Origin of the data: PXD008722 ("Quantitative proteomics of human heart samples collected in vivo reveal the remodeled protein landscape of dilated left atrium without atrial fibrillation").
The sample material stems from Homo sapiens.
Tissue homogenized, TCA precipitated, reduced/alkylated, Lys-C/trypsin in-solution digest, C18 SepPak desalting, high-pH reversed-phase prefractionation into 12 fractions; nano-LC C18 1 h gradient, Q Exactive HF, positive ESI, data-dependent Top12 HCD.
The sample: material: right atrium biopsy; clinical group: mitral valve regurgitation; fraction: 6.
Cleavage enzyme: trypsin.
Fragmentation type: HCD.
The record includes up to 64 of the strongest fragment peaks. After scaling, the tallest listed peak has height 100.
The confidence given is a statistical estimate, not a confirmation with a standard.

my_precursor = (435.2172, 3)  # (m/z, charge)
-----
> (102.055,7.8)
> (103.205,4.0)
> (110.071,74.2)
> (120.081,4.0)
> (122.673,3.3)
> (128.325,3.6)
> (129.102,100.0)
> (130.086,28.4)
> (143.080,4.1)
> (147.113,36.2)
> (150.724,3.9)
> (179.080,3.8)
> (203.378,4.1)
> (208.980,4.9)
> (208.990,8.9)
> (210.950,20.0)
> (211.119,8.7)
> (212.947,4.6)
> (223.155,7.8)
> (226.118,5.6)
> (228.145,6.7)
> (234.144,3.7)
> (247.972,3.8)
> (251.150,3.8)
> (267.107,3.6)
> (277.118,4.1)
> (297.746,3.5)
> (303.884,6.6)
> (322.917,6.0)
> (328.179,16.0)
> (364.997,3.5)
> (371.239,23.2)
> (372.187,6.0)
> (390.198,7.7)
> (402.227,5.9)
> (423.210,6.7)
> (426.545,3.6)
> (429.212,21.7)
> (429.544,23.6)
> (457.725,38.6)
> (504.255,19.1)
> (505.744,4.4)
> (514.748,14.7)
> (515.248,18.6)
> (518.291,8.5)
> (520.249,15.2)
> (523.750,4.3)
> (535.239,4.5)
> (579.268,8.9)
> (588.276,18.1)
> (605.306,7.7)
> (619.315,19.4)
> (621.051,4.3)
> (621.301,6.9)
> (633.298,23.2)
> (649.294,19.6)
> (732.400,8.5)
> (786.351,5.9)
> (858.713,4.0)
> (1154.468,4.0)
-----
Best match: ARFEEH(ox)KNEK (prob. 0.45)
Measured neutral mass: 1302.630 Da
Fragment annotation: 102.055 [E immonium], 110.071 [H immonium], 120.081 [F immonium], 129.102 [y1-H2O], 130.086 [y1-NH3], 147.113 [y1], 211.119 [b2-NH3], 228.145 [b2], 277.118 [internal FE], 372.187 [y3-H2O], 390.198 [y3], 429.212 [precursor-H2O^3+], 429.544 [precursor-NH3^3+], 457.725 [b7^2+], 504.255 [b4], 505.744 [b8-H2O^2+], 514.748 [b8^2+], 515.248 [b8^2+ 13C], 518.291 [y4], 579.268 [b9^2+], 605.306 [a5], 633.298 [b5], 786.351 [b6]